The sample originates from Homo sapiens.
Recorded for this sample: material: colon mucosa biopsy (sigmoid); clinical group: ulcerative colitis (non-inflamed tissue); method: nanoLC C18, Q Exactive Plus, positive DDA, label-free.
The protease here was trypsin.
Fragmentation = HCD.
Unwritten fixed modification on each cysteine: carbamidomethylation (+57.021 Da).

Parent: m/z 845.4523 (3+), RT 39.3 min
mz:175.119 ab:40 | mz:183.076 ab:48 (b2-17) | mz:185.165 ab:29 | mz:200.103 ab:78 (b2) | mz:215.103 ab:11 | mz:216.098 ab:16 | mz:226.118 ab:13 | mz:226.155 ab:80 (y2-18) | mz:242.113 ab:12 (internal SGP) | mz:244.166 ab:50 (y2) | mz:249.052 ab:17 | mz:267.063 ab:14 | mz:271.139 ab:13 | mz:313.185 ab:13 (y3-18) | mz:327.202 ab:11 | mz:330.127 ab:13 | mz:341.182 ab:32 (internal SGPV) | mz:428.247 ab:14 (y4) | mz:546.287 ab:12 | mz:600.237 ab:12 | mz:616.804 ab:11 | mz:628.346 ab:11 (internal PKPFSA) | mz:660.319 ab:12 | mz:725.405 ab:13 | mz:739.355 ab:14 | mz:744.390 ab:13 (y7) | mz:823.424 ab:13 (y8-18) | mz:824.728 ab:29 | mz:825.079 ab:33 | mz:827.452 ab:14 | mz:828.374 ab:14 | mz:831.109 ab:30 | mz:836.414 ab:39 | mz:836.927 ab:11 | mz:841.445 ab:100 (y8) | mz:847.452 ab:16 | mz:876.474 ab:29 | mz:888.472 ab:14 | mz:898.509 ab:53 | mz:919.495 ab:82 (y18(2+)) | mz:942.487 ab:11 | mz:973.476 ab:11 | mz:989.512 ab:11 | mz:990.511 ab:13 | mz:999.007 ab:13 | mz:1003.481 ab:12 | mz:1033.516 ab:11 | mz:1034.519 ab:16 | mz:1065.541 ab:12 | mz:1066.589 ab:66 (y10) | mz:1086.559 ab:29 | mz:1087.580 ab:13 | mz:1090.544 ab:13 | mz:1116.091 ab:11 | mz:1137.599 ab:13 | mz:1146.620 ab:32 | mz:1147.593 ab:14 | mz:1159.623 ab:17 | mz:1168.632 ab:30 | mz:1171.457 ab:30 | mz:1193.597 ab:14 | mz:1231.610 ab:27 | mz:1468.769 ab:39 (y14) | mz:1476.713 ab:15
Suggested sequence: AQSGPVRSGPKPFSAPKPQTSPSPK via the M+1 peak
Estimated confidence: moderate, 75%
Close rivals: AQSGPVR[Deamidated]SGPKPFSAPKPQTSPSPK [very low, 10%]
Protein match: Adenylyl cyclase-associated protein 1 (CAP1, Q01518)
Taxon: Homo sapiens